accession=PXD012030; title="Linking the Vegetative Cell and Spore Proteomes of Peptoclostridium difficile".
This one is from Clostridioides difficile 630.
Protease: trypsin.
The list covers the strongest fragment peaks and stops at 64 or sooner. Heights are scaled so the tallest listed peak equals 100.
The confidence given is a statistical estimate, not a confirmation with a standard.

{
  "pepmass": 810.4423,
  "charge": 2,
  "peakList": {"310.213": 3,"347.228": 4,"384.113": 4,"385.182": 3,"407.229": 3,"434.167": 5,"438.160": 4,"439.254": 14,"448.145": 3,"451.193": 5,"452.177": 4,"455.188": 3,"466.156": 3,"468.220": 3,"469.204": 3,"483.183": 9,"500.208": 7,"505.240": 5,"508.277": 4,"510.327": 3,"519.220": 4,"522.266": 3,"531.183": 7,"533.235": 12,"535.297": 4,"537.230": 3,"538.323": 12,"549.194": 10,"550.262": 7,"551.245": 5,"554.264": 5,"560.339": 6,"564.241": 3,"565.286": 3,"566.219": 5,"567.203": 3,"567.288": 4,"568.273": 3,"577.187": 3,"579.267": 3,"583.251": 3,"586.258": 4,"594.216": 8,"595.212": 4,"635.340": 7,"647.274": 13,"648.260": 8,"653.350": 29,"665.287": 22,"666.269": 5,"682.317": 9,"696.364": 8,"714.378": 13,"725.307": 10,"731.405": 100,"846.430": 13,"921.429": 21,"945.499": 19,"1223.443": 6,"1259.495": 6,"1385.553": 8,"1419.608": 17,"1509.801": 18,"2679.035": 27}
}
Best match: HVPVIEVDGNNVTVK [0.90]
Calculated mass: 1618.8679 Da; Mass error: +1.3 ppm; Matched intensity: 40%; Backbone bonds with an ion: 5 of 14; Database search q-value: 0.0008; From protein: Desulfoferrodoxin (rbo, Q18A22); Residues: 49-63; Neutral mass: 1618.870 Da; Residues the ladder does not order: H1-E6, G9-N10, N11-V12, T13-K15
Peak assignments: 347.228 is y(3); 560.339 is y(5); 731.405 is y(7); 846.430 is y(8); 945.499 is y(9); 714.378 is y(7)-NH3; 635.340 is y(12)-NH3++; 522.266 is b(10)-NH3++; 310.213 is int PVI; 385.182 is int GNNV; 439.254 is int PVIE; 538.323 is int PVIEV; 653.350 is int PVIEVD